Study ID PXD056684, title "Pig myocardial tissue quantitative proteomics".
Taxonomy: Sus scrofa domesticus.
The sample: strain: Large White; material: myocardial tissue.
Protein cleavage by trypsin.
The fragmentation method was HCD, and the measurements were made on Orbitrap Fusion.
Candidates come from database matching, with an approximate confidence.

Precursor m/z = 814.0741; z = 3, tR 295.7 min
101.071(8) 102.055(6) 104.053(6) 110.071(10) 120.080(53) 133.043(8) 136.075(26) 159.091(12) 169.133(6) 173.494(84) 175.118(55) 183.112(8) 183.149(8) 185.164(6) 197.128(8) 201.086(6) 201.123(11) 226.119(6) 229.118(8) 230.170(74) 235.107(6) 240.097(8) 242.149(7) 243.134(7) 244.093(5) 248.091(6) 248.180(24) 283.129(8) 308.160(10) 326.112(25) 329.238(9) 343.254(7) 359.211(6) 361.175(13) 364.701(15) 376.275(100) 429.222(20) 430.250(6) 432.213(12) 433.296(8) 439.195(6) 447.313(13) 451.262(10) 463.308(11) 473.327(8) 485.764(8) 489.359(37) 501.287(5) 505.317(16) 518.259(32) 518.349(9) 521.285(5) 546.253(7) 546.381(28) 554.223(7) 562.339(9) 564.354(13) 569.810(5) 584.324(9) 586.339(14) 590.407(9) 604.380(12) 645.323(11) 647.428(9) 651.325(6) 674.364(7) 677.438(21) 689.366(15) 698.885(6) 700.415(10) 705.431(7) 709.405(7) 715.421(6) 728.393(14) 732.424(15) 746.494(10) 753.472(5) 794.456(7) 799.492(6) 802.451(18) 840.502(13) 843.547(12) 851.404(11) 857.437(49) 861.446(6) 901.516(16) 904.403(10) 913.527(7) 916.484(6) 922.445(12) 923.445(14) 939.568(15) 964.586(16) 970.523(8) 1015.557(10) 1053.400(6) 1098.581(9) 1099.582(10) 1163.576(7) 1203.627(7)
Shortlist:
#1 (+229.16)-C(+57.02)QPLELAGLSFAELQDLC(+47.98)R (prob. 90%)
Modified residues: a TMT 6/10/11-plex tag on the N-terminus, carbamidomethylation on C1 and trioxidation on C18
Formula: C101[13C]4H171N26[15N]O35S2
Monoisotopic mass: 2439.1977 Da
Precursor error: +1.1 ppm
Stretches of unproven order: C1-Q2, P3-L4, A7-G8, L9-Q15
Peak identities:
immonium Q	101.071
immonium E	102.055
immonium F	120.080
immonium C(cam)	133.043
y1	175.118
cleaved tag	230.170
y2	326.112
y3	439.195
b2	518.259
y4	554.223
b4	728.393
b5	857.437
b6	970.523
b8	1098.581
b8 isotope	1099.582